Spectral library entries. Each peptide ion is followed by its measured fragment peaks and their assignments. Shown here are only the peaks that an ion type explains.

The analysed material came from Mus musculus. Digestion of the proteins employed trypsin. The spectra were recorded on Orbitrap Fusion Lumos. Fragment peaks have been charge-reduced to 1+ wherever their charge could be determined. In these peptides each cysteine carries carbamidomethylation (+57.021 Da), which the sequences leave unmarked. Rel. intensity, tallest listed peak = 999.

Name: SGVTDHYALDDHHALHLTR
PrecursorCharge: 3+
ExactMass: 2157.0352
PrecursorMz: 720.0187
mz_array: [2158.04,2013.98,1914.92,1813.87,1698.84,1519.64,1448.62,1420.62,1398.72,1311.56,1174.50,1099.57,1059.47,984.55,847.49,781.39,710.43,639.39,526.31,110.07]
intensity_array: [999,20,94,31,53,34,11,16,27,40,59,31,25,83,68,16,54,21,12,13]
ann: ["prec","y17","y16","y15","y14","b14","b13","a13","y12","b12","b11","y9","b10","y8","y7","y13++","y6","y5","y4","imm H"]
Confidence in the match: high, 99%

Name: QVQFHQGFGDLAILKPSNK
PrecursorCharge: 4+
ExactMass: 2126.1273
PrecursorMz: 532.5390
mz_array: [1999.07,1900.00,1882.98,1771.95,1624.88,1487.82,1359.76,1310.63,1302.74,1239.59,1155.67,1126.50,983.62,870.54,799.50,686.42,573.34,445.24,375.69,339.17,200.14,147.11,129.10,120.08]
intensity_array: [155,400,999,558,259,139,279,366,112,247,318,279,194,139,145,316,174,385,86,137,97,149,165,238]
ann: ["y18","y17","y17-NH3","y16","y15","y14","y13","b12-H2O","y12","b11-H2O","y11","b10-H2O","y9","y8","y7","y6","y5","y4","b6-H2O++","b3-NH3","a2","y1","y1-H2O","imm F"]
Confidence in the match: high, 99%